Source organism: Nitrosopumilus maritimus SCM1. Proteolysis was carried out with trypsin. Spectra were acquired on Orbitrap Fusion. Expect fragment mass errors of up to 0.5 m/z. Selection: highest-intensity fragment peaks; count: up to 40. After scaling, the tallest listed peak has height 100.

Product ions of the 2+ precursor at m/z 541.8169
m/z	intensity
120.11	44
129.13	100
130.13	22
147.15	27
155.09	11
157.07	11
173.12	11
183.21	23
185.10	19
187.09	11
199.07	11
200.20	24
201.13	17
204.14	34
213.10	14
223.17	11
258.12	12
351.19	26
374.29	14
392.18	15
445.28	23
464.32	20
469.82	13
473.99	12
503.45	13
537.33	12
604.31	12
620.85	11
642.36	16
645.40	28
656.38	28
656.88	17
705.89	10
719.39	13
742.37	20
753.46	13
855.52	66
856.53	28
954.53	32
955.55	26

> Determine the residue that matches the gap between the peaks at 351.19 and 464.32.
Gap of 113.13 observed, consistent with residue mass 113.08 for leucine or isoleucine (L/I).

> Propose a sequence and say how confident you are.
KVLYDLFGK (0.99)

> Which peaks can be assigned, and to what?
  120.11 imm F
  129.13 y1-18
  147.15 y1
  187.09 y2-17
  200.20 a2
  204.14 y2
  351.19 y3
  464.32 y4
  742.37 y6
  855.52 y7
  856.53 y7 iso1
  954.53 y8

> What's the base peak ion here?
m/z 129.13, ion y1-18, the last residue (K), charge 1+ after loss of water.

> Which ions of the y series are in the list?
y1, y2, y3, y4, y6, y7 and y8.

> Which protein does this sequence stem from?
Transcription factor E (tfe, A9A625), residues 52 to 60.